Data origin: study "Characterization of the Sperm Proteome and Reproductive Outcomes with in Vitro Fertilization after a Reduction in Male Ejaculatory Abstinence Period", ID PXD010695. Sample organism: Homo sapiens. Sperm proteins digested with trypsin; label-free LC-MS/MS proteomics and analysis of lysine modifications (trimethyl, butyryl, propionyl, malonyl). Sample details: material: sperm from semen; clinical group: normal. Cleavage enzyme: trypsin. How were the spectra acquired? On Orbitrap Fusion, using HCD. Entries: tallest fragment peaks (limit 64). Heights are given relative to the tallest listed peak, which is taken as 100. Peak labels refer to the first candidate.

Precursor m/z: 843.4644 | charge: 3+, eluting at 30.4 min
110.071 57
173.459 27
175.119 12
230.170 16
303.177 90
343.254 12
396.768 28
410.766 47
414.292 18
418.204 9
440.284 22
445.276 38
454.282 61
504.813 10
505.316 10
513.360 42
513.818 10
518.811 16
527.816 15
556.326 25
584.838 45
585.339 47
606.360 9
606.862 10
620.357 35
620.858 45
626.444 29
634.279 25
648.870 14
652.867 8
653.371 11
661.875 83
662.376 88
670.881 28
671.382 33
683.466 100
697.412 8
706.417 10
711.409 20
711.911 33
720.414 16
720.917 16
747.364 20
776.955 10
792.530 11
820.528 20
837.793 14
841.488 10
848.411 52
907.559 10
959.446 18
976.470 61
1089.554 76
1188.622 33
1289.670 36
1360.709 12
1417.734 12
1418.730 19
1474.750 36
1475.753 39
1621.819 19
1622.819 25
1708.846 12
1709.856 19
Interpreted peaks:
ion	m/z
imm(H)	110.071
y1	175.119
tag ion	230.170
y2	303.177
b1	343.254
b6(2+)	410.766
b2	414.292
y3	418.204
b7-H2O(2+)	445.276
b7(2+)	454.282
b3	513.360
b8-H2O(2+)	518.811
b8(2+)	527.816
b9(2+)	556.326
b10(2+)	584.838
b10(2+) M+1	585.339
b11(2+)	620.357
b11(2+) M+1	620.858
b4	626.444
y5	634.279
b12-H2O(2+)	661.875
b12-H2O(2+) M+1	662.376
b12(2+)	670.881
b12(2+) M+1	671.382
b5	683.466
b13-H2O(2+)	711.409
b13-H2O(2+) M+1	711.911
b13(2+)	720.414
b13(2+) M+1	720.917
y6	747.364
b14(2+)	776.955
a6	792.530
b6	820.528
precursor-NH3(3+)	837.793
y7	848.411
b7	907.559
y8-NH3	959.446
y8	976.470
y9	1089.554
y10	1188.622
y11	1289.670
y12	1360.709
y13	1417.734
y13 M+1	1418.730
y14	1474.750
y14 M+1	1475.753
y15	1621.819
y15 M+1	1622.819
y16	1708.846
y16 M+1	1709.856
Peptide candidates:
  (+229.16)-IAVIGHSFGGATVIQTLSEDQR, 0.99
Modified residues: a TMT 6/10/11-plex tag on the N-terminus; Chemical formula: C108[13C]4H183N30[15N]O35; Matched intensity: 90%; From protein: Platelet-activating factor acetylhydrolase (PLA2G7, Q13093); Taxon: Homo sapiens; Measured neutral mass: 2527.371 Da; Order not fixed by the main ion series: S18-E19